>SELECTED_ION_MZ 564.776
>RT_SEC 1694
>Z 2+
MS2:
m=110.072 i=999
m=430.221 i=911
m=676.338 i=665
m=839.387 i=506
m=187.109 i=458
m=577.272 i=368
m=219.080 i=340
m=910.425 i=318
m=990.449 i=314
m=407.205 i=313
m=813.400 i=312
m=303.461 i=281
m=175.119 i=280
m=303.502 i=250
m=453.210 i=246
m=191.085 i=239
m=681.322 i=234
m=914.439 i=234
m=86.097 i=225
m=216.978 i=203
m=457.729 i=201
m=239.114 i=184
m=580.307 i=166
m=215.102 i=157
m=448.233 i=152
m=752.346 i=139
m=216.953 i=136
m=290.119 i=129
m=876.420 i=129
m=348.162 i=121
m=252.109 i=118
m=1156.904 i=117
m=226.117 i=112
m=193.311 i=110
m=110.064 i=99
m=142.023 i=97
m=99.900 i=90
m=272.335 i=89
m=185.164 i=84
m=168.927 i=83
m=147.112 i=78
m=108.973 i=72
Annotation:
175.119,y1
448.233,y3
577.272,y4
676.338,y5
813.400,y6
407.205,y6++
914.439,y7
457.729,y7++
215.102,b2
453.210,b4
681.322,b6
430.221,y3-H2O
187.109,a2
239.114,internal TH
110.072,imm H
Leading candidate: DVTHVEW(ox)AR
Estimated confidence: 75%

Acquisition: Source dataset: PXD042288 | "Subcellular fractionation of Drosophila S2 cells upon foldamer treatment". Biological source: Drosophila melanogaster. The sample: material: cultured cells; medium: Schneider's Drosophila medium; time: 48 h. For digestion, trypsin was used. Mass spectrometer Q Exactive HF, fragmentation HCD.